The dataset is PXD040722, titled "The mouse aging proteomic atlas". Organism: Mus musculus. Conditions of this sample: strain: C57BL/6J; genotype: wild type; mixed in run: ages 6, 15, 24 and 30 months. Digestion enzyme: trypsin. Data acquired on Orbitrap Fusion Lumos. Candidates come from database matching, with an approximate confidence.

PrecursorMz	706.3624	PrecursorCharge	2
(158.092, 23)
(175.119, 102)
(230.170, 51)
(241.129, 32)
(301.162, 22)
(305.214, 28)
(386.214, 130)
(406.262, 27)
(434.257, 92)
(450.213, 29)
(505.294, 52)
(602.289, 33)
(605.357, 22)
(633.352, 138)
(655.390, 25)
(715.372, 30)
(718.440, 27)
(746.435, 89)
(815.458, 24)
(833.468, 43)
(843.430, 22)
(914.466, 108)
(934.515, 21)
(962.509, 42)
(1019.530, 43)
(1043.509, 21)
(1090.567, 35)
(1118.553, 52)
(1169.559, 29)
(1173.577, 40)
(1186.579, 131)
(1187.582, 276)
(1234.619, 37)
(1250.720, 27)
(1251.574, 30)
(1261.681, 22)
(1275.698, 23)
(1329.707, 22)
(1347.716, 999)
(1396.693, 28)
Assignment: [TMTpro]-EAQISEGAM[Oxidation]R
Chance of being right: 99%
Molecular formula: C51[13C]7H99N15[15N]2O21S | Calculated mass: 1410.7098 Da | Error: +0.3 ppm | Intensity explained: 38% | From protein: Laminin subunit gamma-2 (Lamc2, Q61092) | Measured neutral mass: 1410.710 Da | Order not shown by the fragments: none
Peak identities:
ion	m/z
y(1)	175.119
y(4)	450.213
b(1)	434.257
b(2)	505.294
b(3)	633.352
b(4)	746.435
b(5)	833.468
b(6)	962.509
b(7)	1019.530
b(8)	1090.567
y(1)-NH3	158.092
y(4)-CH4SO	386.214
y(6)-CH4SO	602.289
y(7)-CH4SO	715.372
y(8)-CH4SO	843.430
y(9)-CH4SO	914.466
b(5)-H2O	815.458
a(1)	406.262
a(3)	605.357
a(4)	718.440
a(6)	934.515
intact tag	305.214